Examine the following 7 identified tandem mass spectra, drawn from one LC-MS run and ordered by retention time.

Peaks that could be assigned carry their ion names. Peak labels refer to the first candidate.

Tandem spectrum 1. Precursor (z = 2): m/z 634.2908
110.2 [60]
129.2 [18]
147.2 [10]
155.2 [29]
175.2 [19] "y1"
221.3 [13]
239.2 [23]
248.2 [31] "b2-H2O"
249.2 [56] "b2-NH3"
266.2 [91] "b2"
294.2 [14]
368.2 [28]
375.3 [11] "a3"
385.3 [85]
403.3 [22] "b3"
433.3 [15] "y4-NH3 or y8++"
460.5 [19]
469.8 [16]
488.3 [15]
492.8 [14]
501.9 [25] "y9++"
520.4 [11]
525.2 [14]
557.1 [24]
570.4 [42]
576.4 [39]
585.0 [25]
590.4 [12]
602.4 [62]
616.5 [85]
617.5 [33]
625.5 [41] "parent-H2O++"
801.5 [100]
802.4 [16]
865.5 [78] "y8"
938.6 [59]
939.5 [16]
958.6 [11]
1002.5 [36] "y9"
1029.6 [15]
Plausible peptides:
- HQHPGM[Oxidation]NFGAR 0.90

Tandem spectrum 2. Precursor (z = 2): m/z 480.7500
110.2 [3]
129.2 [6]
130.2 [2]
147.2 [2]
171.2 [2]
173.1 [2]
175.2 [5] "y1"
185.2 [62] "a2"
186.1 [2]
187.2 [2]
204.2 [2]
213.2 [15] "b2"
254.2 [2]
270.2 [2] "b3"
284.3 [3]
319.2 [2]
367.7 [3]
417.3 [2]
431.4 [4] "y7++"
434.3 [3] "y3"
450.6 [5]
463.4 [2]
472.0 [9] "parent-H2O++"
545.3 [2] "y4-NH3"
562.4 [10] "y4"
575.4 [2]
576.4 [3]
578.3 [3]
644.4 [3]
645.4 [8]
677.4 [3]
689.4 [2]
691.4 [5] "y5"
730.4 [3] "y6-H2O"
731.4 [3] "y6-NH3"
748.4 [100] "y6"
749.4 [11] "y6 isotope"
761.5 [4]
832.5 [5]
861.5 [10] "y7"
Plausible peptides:
- VIGEQQMR 0.99

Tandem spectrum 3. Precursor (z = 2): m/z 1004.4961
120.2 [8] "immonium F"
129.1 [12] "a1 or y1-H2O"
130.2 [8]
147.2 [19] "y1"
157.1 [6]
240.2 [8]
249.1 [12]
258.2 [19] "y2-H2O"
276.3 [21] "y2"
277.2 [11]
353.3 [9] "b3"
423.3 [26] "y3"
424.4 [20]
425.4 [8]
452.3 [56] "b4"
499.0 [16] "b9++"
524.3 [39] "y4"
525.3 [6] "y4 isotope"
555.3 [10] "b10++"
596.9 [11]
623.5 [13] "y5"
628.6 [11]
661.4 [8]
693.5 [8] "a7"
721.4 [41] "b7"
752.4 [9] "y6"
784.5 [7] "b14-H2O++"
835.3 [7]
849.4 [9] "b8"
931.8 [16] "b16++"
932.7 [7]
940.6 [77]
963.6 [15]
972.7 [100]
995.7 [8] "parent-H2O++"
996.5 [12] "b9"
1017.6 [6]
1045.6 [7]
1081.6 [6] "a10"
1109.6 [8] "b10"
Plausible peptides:
- RPVVPGDQM[Oxidation]IM[Oxidation]EVTFEK 0.99

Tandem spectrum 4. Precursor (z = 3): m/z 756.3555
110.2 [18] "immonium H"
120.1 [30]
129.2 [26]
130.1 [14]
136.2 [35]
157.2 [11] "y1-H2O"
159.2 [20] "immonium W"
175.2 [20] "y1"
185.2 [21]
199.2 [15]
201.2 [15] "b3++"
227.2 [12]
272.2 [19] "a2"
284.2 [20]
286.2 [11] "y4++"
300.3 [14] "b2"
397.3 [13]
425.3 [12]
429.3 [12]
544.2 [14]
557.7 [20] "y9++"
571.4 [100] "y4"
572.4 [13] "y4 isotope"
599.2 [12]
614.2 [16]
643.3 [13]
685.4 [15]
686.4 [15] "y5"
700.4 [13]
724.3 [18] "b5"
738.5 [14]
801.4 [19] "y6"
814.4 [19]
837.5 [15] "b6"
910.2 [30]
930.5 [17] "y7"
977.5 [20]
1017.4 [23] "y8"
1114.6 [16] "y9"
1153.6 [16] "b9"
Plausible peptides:
- WLTHWLSNDPSEDDPWLR 0.99

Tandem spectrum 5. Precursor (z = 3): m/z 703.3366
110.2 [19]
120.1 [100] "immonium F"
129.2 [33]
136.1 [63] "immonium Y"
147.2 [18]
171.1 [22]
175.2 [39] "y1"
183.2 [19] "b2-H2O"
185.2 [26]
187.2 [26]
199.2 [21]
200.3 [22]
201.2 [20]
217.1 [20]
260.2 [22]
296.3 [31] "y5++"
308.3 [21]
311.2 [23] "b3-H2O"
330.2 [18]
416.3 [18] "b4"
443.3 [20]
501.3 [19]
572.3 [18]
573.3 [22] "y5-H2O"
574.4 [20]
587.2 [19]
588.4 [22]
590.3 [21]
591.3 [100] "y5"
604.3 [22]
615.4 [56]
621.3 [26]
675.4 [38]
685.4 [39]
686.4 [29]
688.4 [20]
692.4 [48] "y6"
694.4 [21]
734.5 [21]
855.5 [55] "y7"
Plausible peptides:
- ISQSVDDVDFFYTPATFR 0.90

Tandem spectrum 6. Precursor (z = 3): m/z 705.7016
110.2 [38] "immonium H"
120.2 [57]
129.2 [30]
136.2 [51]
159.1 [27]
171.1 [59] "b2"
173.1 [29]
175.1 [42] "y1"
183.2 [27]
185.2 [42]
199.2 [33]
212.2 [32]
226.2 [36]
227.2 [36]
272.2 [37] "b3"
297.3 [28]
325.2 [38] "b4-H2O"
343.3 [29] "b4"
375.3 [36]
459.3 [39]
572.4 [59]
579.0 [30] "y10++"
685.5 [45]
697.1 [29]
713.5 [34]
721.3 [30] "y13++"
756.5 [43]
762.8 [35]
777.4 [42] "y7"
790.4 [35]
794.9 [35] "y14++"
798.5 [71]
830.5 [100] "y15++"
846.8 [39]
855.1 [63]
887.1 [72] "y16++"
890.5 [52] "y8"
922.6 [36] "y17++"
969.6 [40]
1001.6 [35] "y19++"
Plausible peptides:
- LGTALAM[Oxidation]AVDHEIGM[Oxidation]VSLVR 0.99

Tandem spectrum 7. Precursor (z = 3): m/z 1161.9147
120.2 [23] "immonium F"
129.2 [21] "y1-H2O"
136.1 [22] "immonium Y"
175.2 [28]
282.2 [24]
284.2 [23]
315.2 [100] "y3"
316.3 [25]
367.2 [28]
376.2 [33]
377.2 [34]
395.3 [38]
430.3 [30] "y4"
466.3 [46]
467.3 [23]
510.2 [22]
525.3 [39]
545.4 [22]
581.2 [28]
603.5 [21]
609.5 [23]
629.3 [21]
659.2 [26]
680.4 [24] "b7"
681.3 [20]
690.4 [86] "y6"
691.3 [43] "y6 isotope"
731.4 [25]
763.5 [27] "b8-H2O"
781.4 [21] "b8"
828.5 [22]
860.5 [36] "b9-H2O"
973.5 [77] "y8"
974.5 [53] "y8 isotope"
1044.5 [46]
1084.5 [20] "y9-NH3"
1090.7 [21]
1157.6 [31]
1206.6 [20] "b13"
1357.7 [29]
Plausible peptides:
- VAFAGYATPATGVVPPSIAYAQSYQPWPYDPAK 0.90

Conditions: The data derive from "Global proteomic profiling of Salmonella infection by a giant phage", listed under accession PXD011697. The sample was taken from Salmonella phage SPN3US. Cells pelleted, boiled in SDS buffer, separated on 12% SDS-PAGE, each lane cut into six slices, reduced (TCEP), alkylated (iodoacetamide), trypsin digested in gel; HPLC-ESI-MS/MS on Orbitrap Fusion Lumos. The sample: material: cells; medium: M9CA medium with glucose. The proteins underwent trypsin digestion. Acquisition instrument: Orbitrap Fusion Lumos. Fragment masses are of low resolution, good to about 0.5 m/z.